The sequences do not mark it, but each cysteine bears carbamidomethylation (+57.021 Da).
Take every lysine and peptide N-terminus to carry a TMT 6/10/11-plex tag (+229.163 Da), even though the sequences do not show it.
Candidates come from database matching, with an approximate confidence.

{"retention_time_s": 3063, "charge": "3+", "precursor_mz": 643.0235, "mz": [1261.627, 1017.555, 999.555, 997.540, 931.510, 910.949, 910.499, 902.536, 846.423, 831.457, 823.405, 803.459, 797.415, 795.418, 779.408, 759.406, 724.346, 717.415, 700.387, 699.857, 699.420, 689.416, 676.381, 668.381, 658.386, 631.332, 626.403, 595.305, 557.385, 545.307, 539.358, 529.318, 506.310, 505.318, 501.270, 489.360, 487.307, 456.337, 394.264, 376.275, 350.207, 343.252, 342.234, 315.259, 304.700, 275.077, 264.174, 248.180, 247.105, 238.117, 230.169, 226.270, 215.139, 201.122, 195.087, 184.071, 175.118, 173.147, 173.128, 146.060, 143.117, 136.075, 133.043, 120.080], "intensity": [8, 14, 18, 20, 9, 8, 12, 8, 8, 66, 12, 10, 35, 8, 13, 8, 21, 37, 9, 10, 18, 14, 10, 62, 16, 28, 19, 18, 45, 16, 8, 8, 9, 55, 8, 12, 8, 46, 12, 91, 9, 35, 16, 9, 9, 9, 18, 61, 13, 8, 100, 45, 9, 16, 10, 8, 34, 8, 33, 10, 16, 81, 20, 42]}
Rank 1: ILTCNVSLEYEK (prob. 99%)
Modified residues: only the fixed ones
Molecular formula: C80[13C]8H145N17[15N]2O26S
Monoisotopic mass: 1926.0538 Da
Share of listed intensity explained: 58%
Backbone bonds with an ion: 11 of 11
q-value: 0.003
Protein match: T-complex protein 1 subunit zeta (CCT6A, P40227)
Residues: 230-241
Observed mass: 1926.049 Da
Assigned peaks: 376.275 [y1], 505.318 [y2], 668.381 [y3], 797.415 [y4], 910.499 [y5], 997.540 [y6], 343.252 [b1], 456.337 [b2], 557.385 [b3], 717.415 [b4], 831.457 [b5], 1017.555 [b7], 487.307 [y2-18], 779.408 [y4-18], 999.555 [b7-18], 315.259 [a1], 689.416 [a4], 803.459 [a5], 173.128 [internal SL-28], 201.122 [internal SL], 215.139 [internal LT], 133.043 [imm C(cam)], 136.075 [imm Y], 230.169 [cleaved tag]

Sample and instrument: Organism: Homo sapiens. Recorded for this sample: strain: SaOS-2; material: osteosarcoma cells; tmt mix: MST4 overexpression and empty vector control, three replicates each. Proteins were cut into peptides with trypsin. Instrument: Orbitrap Fusion; fragmentation: HCD.